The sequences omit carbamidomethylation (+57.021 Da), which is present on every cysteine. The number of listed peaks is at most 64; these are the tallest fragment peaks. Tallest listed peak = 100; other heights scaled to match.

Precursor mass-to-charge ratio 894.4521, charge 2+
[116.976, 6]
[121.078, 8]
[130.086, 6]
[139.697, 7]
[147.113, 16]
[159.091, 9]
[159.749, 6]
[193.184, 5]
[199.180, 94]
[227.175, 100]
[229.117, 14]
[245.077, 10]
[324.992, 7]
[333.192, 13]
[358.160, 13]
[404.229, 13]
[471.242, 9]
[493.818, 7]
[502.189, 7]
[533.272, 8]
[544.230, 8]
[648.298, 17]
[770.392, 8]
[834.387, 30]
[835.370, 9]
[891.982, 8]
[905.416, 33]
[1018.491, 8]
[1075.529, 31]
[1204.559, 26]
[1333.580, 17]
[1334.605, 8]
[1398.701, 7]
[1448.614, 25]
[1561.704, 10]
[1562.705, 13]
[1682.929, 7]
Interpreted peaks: {"147.113": "y1 +K", "333.192": "y2 +W", "404.229": "y3 +A", "533.272": "y4 +E", "648.298": "y5 +D", "834.387": "y6 +W", "905.416": "y7 +A", "1018.491": "y8 +L", "1075.529": "y9 +G", "1204.559": "y10 +E", "1448.614": "y12 +DE", "1561.704": "y13 +I", "227.175": "b2 +IL", "770.392": "b7", "130.086": "y1-NH3", "199.180": "a2", "229.117": "internal-ID", "245.077": "internal-DE", "358.160": "internal-IDE", "471.242": "internal-LIDE", "159.091": "immonium W", "1562.705": "y13 iso1"}
Best hit: ILIDEEGLAWDEAWK
Match probability: 99%
Calculated mass: 1786.8778 Da
Precursor error: +6.6 ppm
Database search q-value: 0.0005
From protein: Alpha-1,4 glucan phosphorylase (LOC112283391, A9TAP8)
Residues: 428-442
Protein's organism: Physcomitrium patens
Order taken from the database: D4-E5

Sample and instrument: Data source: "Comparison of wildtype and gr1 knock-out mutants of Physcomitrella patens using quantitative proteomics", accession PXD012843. The sample analysed here came from Physcomitrium patens. Enzymatic digestion was performed using trypsin. The spectra come from Q Exactive, and fragmentation was by HCD.